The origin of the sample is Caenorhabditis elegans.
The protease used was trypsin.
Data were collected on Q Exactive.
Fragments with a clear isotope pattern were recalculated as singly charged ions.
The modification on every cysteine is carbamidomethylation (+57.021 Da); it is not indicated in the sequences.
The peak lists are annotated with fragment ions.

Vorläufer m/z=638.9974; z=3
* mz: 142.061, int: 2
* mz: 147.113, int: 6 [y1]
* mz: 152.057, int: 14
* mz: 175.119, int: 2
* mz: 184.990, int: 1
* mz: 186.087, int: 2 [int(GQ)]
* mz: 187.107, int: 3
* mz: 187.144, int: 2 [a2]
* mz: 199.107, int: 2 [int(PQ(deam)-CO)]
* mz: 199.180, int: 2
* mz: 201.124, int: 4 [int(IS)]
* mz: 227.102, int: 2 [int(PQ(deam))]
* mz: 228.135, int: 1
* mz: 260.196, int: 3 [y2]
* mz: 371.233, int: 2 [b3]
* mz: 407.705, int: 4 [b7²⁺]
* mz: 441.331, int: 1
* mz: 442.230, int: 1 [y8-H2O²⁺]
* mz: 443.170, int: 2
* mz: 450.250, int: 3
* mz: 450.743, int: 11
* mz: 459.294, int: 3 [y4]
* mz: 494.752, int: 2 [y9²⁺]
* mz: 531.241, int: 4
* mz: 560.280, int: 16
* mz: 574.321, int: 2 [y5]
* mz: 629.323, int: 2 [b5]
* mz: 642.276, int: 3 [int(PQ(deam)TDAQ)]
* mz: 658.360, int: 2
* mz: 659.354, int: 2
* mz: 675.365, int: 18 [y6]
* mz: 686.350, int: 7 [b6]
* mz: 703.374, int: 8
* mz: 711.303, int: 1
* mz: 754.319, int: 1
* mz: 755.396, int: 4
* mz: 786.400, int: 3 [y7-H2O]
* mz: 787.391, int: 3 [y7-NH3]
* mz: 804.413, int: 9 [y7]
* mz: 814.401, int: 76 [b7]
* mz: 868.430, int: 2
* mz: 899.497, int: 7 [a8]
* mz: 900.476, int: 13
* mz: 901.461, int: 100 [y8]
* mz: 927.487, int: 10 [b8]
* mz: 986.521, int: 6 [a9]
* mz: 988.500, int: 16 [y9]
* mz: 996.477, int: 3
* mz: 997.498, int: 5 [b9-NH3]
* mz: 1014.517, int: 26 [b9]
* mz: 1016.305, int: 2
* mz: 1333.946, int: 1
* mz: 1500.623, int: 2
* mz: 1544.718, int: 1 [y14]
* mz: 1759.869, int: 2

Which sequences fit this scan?
TIREEGQISPQ(deam)TDAQLK
Estimated probability: 0.98

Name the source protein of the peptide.
ATP synthase subunit alpha, mitochondrial (atp-1, Q9XXK1), residues 510 to 526.

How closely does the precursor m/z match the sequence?
Taking 638.9971 as the calculated m/z, the error equals +0.5 ppm.